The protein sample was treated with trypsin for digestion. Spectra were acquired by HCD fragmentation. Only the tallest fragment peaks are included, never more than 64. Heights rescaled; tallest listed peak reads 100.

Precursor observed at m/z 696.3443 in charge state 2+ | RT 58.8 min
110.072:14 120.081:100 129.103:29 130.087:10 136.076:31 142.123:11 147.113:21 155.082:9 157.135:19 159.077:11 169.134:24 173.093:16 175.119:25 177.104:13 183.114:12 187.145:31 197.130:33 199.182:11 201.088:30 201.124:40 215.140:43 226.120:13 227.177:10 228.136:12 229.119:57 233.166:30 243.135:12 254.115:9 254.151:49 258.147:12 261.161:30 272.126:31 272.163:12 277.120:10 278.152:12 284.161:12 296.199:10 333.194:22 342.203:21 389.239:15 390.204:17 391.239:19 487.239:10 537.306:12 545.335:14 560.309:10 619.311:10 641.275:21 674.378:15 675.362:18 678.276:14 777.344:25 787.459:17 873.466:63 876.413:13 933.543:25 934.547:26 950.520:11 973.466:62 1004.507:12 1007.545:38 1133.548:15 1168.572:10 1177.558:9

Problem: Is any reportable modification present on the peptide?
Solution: Modifications to report: none.

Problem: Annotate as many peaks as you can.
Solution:
- F immonium, 120.081
- y_1-H2O, 129.103
- y_1-NH3, 130.087
- y_1, 147.113
- a_2, 187.145
- b_2-H2O, 197.130
- b_2, 215.140
- b_3-H2O, 254.151
- b_3, 272.163
- int PVV, 296.199
- y_2, 333.194
- y_8^2, 487.239
- y_5, 678.276
- y_6, 777.344
- y_7, 876.413
- y_8, 973.466
- y_10, 1177.558

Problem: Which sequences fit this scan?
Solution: ITGFPVVDDDWK
Estimated probability: 99%
Likely interfering peptide: EAAIGYLEGVIEK, 2+, precursor 696.37. Ions: b_2 201.088, b_3 272.126, y_3 389.239, y_5 545.335, y_6 674.378, y_7 787.459, y_8 950.520, y_9 1007.545